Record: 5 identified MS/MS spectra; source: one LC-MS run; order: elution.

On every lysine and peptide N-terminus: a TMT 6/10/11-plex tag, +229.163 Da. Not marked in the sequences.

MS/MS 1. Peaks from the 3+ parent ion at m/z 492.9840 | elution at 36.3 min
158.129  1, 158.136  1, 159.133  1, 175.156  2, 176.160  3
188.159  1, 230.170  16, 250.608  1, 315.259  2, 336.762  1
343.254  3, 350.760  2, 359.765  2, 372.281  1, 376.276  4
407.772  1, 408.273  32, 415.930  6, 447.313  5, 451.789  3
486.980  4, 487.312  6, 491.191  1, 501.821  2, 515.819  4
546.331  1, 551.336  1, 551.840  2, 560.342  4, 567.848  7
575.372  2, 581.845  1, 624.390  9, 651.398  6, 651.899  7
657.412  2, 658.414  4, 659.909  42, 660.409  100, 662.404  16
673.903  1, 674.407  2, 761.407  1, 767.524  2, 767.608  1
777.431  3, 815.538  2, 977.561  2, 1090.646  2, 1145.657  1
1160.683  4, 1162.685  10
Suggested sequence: IKDSQAK
Confidence in the match: confident
Formula: C57[13C]12H120N13[15N]3O18
Peak annotations:
158.129  1 <unknown>, 158.136  1 <unknown>, 159.133  1 <unknown>, 175.156  2 <unknown>, 176.160  3 <unknown>
188.159  1 <unknown>, 230.170  16 <intact tag>, 250.608  1 <unknown>, 315.259  2 <a1>, 336.762  1 <unknown>
343.254  3 <b1>, 350.760  2 <b2++>, 359.765  2 <unknown>, 372.281  1 <unknown>, 376.276  4 <y1>
407.772  1 <unknown>, 408.273  32 <b3++>, 415.930  6 <unknown>, 447.313  5 <y2>, 451.789  3 <b4++>
486.980  4 <precursor-H2O+++>, 487.312  6 <precursor-NH3+++>, 491.191  1 <unknown>, 501.821  2 <unknown>, 515.819  4 <b5++>
546.331  1 <unknown>, 551.336  1 <b6++>, 551.840  2 <unknown>, 560.342  4 <unknown>, 567.848  7 <y6++>
575.372  2 <y3>, 581.845  1 <unknown>, 624.390  9 <unknown>, 651.398  6 <unknown>, 651.899  7 <unknown>
657.412  2 <unknown>, 658.414  4 <unknown>, 659.909  42 <unknown>, 660.409  100 <unknown>, 662.404  16 <y4>
673.903  1 <unknown>, 674.407  2 <unknown>, 761.407  1 <unknown>, 767.524  2 <unknown>, 767.608  1 <unknown>
777.431  3 <y5>, 815.538  2 <b3>, 977.561  2 <unknown>, 1090.646  2 <unknown>, 1145.657  1 <unknown>
1160.683  4 <unknown>, 1162.685  10 <unknown>

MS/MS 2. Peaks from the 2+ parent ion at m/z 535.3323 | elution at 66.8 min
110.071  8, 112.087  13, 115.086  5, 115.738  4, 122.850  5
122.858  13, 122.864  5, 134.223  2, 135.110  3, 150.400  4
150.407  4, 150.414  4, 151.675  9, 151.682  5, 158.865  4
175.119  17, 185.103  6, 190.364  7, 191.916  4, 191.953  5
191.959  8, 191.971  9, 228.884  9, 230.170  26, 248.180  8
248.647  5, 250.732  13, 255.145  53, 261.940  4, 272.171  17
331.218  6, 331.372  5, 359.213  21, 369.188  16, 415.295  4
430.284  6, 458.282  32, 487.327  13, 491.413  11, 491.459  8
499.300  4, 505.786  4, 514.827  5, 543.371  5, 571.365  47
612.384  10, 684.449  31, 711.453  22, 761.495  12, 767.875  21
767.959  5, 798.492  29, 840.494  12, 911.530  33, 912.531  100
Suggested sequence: EVLINPR
Confidence in the match: confident
Formula: C45[13C]4H85N12[15N]O13
Peak annotations:
110.071  8 <unknown>, 112.087  13 <imm R-NH3>, 115.086  5 <unknown>, 115.738  4 <unknown>, 122.850  5 <unknown>
122.858  13 <unknown>, 122.864  5 <unknown>, 134.223  2 <unknown>, 135.110  3 <unknown>, 150.400  4 <unknown>
150.407  4 <unknown>, 150.414  4 <unknown>, 151.675  9 <unknown>, 151.682  5 <unknown>, 158.865  4 <unknown>
175.119  17 <y1>, 185.103  6 <unknown>, 190.364  7 <unknown>, 191.916  4 <unknown>, 191.953  5 <unknown>
191.959  8 <unknown>, 191.971  9 <unknown>, 228.884  9 <unknown>, 230.170  26 <intact tag>, 248.180  8 <unknown>
248.647  5 <unknown>, 250.732  13 <unknown>, 255.145  53 <y2-NH3>, 261.940  4 <unknown>, 272.171  17 <y2>
331.218  6 <a1>, 331.372  5 <unknown>, 359.213  21 <b1>, 369.188  16 <y3-NH3>, 415.295  4 <unknown>
430.284  6 <a2>, 458.282  32 <b2>, 487.327  13 <unknown>, 491.413  11 <unknown>, 491.459  8 <unknown>
499.300  4 <y4>, 505.786  4 <unknown>, 514.827  5 <unknown>, 543.371  5 <a3>, 571.365  47 <b3>
612.384  10 <y5>, 684.449  31 <b4>, 711.453  22 <y6>, 761.495  12 <unknown>, 767.875  21 <unknown>
767.959  5 <unknown>, 798.492  29 <b5>, 840.494  12 <unknown>, 911.530  33 <unknown>, 912.531  100 <unknown>

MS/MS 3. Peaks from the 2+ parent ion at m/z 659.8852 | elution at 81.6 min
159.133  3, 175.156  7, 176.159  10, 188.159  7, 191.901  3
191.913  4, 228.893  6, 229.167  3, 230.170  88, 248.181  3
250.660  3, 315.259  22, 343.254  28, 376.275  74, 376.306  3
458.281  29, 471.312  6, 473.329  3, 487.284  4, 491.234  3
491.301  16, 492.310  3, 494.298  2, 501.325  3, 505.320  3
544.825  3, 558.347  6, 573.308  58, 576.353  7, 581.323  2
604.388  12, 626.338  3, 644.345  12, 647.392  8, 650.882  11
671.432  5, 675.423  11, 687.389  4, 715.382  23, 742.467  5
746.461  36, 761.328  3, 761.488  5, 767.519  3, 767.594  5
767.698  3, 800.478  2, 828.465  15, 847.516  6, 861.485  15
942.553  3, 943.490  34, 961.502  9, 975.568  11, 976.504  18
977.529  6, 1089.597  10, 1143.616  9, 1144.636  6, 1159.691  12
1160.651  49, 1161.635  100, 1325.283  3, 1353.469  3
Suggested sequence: LDDAAIDK
Confidence in the match: confident
Formula: C52[13C]8H101N11[15N]2O19
Peak annotations:
159.133  3 <unknown>, 175.156  7 <unknown>, 176.159  10 <unknown>, 188.159  7 <unknown>, 191.901  3 <unknown>
191.913  4 <unknown>, 228.893  6 <unknown>, 229.167  3 <unknown>, 230.170  88 <intact tag>, 248.181  3 <unknown>
250.660  3 <unknown>, 315.259  22 <a1>, 343.254  28 <b1>, 376.275  74 <y1>, 376.306  3 <unknown>
458.281  29 <b2>, 471.312  6 <unknown>, 473.329  3 <unknown>, 487.284  4 <unknown>, 491.234  3 <unknown>
491.301  16 <y2>, 492.310  3 <unknown>, 494.298  2 <unknown>, 501.325  3 <unknown>, 505.320  3 <unknown>
544.825  3 <unknown>, 558.347  6 <unknown>, 573.308  58 <b3>, 576.353  7 <unknown>, 581.323  2 <unknown>
604.388  12 <y3>, 626.338  3 <b4-H2O>, 644.345  12 <b4>, 647.392  8 <unknown>, 650.882  11 <precursor-H2O++>
671.432  5 <unknown>, 675.423  11 <y4>, 687.389  4 <a5>, 715.382  23 <b5>, 742.467  5 <unknown>
746.461  36 <y5>, 761.328  3 <unknown>, 761.488  5 <unknown>, 767.519  3 <unknown>, 767.594  5 <unknown>
767.698  3 <unknown>, 800.478  2 <unknown>, 828.465  15 <b6>, 847.516  6 <unknown>, 861.485  15 <y6>
942.553  3 <unknown>, 943.490  34 <b7>, 961.502  9 <unknown>, 975.568  11 <unknown>, 976.504  18 <unknown>
977.529  6 <unknown>, 1089.597  10 <unknown>, 1143.616  9 <unknown>, 1144.636  6 <unknown>, 1159.691  12 <unknown>
1160.651  49 <unknown>, 1161.635  100 <unknown>, 1325.283  3 <unknown>, 1353.469  3 <unknown>
Probable second peptide in the scan: IQSLAAEK (2+), giving b2 471.31, y2 505.32, b3 558.35, y3 576.35, y4 647.39, b4 671.43, b5 742.47, y7 975.57

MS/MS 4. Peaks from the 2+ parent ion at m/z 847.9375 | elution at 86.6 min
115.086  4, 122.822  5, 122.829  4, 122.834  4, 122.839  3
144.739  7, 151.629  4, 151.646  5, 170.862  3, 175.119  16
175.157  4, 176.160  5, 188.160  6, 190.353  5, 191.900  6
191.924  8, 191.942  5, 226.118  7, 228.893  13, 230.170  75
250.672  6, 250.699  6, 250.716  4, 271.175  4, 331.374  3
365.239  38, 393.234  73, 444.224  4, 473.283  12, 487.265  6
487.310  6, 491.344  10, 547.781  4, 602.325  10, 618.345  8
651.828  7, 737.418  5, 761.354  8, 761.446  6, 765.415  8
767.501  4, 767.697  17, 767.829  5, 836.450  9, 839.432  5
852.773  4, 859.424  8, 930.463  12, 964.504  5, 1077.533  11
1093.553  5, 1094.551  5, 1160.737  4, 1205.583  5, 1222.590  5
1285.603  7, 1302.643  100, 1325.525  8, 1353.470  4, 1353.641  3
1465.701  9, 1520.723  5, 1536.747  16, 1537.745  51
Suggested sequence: YPQFAQEEGQLR
Confidence in the match: confident
Formula: C73[13C]4H116N19[15N]O23
Peak annotations:
115.086  4 <unknown>, 122.822  5 <unknown>, 122.829  4 <unknown>, 122.834  4 <unknown>, 122.839  3 <unknown>
144.739  7 <unknown>, 151.629  4 <unknown>, 151.646  5 <unknown>, 170.862  3 <unknown>, 175.119  16 <y1>
175.157  4 <unknown>, 176.160  5 <unknown>, 188.160  6 <unknown>, 190.353  5 <unknown>, 191.900  6 <unknown>
191.924  8 <unknown>, 191.942  5 <unknown>, 226.118  7 <int. PQ>, 228.893  13 <unknown>, 230.170  75 <intact tag>
250.672  6 <unknown>, 250.699  6 <unknown>, 250.716  4 <unknown>, 271.175  4 <y2-NH3>, 331.374  3 <unknown>
365.239  38 <a1>, 393.234  73 <b1>, 444.224  4 <int. PQFA>, 473.283  12 <y4>, 487.265  6 <unknown>
487.310  6 <unknown>, 491.344  10 <unknown>, 547.781  4 <unknown>, 602.325  10 <y5>, 618.345  8 <b3>
651.828  7 <y11++>, 737.418  5 <a4>, 761.354  8 <unknown>, 761.446  6 <unknown>, 765.415  8 <b4>
767.501  4 <unknown>, 767.697  17 <unknown>, 767.829  5 <unknown>, 836.450  9 <b5>, 839.432  5 <precursor-NH3++>
852.773  4 <unknown>, 859.424  8 <y7>, 930.463  12 <y8>, 964.504  5 <b6>, 1077.533  11 <y9>
1093.553  5 <b7>, 1094.551  5 <b7 iso1>, 1160.737  4 <unknown>, 1205.583  5 <y10>, 1222.590  5 <b8>
1285.603  7 <unknown>, 1302.643  100 <y11>, 1325.525  8 <unknown>, 1353.470  4 <unknown>, 1353.641  3 <unknown>
1465.701  9 <unknown>, 1520.723  5 <unknown>, 1536.747  16 <unknown>, 1537.745  51 <unknown>

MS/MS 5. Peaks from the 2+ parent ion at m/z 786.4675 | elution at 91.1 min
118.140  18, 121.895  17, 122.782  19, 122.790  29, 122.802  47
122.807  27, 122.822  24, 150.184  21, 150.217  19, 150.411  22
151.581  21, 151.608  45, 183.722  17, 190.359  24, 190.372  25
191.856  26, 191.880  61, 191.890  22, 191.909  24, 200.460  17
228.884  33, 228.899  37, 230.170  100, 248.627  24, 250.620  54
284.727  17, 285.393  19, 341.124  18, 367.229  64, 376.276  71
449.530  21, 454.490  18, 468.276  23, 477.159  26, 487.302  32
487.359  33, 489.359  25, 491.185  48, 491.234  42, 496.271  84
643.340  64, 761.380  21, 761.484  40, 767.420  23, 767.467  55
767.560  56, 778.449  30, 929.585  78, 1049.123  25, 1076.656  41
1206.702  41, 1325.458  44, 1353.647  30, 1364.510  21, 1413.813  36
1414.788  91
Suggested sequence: HEFPETLIK
Confidence in the match: probable
Formula: C68[13C]8H120N14[15N]2O19
Peak annotations:
118.140  18 <unknown>, 121.895  17 <unknown>, 122.782  19 <unknown>, 122.790  29 <unknown>, 122.802  47 <unknown>
122.807  27 <unknown>, 122.822  24 <unknown>, 150.184  21 <unknown>, 150.217  19 <unknown>, 150.411  22 <unknown>
151.581  21 <unknown>, 151.608  45 <unknown>, 183.722  17 <unknown>, 190.359  24 <unknown>, 190.372  25 <unknown>
191.856  26 <unknown>, 191.880  61 <unknown>, 191.890  22 <unknown>, 191.909  24 <unknown>, 200.460  17 <unknown>
228.884  33 <unknown>, 228.899  37 <unknown>, 230.170  100 <intact tag>, 248.627  24 <unknown>, 250.620  54 <unknown>
284.727  17 <unknown>, 285.393  19 <unknown>, 341.124  18 <unknown>, 367.229  64 <b1>, 376.276  71 <y1>
449.530  21 <unknown>, 454.490  18 <unknown>, 468.276  23 <a2>, 477.159  26 <unknown>, 487.302  32 <unknown>
487.359  33 <unknown>, 489.359  25 <y2>, 491.185  48 <unknown>, 491.234  42 <unknown>, 496.271  84 <b2>
643.340  64 <b3>, 761.380  21 <unknown>, 761.484  40 <unknown>, 767.420  23 <unknown>, 767.467  55 <unknown>
767.560  56 <unknown>, 778.449  30 <unknown>, 929.585  78 <y6>, 1049.123  25 <unknown>, 1076.656  41 <y7>
1206.702  41 <unknown>, 1325.458  44 <unknown>, 1353.647  30 <unknown>, 1364.510  21 <unknown>, 1413.813  36 <unknown>
1414.788  91 <unknown>

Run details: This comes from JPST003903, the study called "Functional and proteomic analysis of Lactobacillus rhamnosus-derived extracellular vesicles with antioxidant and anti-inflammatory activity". The sample material stems from Lacticaseibacillus rhamnosus. Sample details: strain: BS-Pro-8 (KCTC 15876BP); material: bacterial vesicles (extracellular vesicles and cell-derived vesicles, pooled); method: TMT 6-plex, nano-LC C18, Orbitrap Exploris 480; tmt channels: extracellular vesicles and cell-derived vesicles. Proteins were subjected to digestion with trypsin. Ions fragmented via HCD.